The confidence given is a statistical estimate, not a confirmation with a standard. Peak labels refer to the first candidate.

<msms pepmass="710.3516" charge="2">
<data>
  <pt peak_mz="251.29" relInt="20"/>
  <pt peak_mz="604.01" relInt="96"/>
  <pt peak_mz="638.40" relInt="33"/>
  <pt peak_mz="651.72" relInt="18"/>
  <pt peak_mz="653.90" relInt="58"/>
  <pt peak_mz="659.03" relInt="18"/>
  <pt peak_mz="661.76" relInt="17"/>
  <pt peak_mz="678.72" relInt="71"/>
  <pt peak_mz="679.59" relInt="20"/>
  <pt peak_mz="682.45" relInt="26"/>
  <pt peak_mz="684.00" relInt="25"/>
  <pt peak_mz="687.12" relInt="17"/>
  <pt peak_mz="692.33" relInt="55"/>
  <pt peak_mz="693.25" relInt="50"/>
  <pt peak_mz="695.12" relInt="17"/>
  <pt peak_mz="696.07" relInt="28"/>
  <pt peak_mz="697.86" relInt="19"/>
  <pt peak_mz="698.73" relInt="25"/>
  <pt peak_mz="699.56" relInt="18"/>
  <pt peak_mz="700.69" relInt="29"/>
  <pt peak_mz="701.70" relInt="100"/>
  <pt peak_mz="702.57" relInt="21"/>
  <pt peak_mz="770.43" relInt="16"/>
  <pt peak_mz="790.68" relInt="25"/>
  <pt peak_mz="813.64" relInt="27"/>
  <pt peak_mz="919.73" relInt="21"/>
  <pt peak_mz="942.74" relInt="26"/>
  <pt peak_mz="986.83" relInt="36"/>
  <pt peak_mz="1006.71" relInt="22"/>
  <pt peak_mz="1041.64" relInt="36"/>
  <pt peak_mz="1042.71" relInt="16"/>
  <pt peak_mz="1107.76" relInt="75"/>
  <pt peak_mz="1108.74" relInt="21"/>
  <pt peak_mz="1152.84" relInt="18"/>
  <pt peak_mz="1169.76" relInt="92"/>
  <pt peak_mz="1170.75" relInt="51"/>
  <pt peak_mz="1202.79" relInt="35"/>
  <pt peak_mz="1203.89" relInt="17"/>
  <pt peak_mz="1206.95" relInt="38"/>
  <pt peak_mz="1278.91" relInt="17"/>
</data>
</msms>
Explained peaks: 813.64 [y7], 942.74 [y8 +E], 1041.64 [y9 +V], 1169.76 [y10 +Q], 653.90 [y11^2 +H], 251.29 [b2 +LH], 770.43 [b6], 1152.84 [y10-NH3], 701.70 [parent-H2O^2], 1042.71 [y9 isotope], 1170.75 [y10 isotope]
Top candidate: LHQVEYAM(ox)EGVK (0.99)
Theoretical neutral mass: 1418.6864 Da
Cleavages seen: 6 of 11
Protein match: Proteasome subunit alpha type (SELMODRAFT_158876, D8SW69)
Measured neutral mass: 1418.689 Da
Residues the ladder does not order: A7-K12

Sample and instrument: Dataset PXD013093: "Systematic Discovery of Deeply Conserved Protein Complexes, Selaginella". Species of origin: Selaginella moellendorffii. The enzyme used for digestion was trypsin. Acquisition instrument: Orbitrap Fusion Lumos. Fragment masses are of low resolution, good to about 0.5 m/z.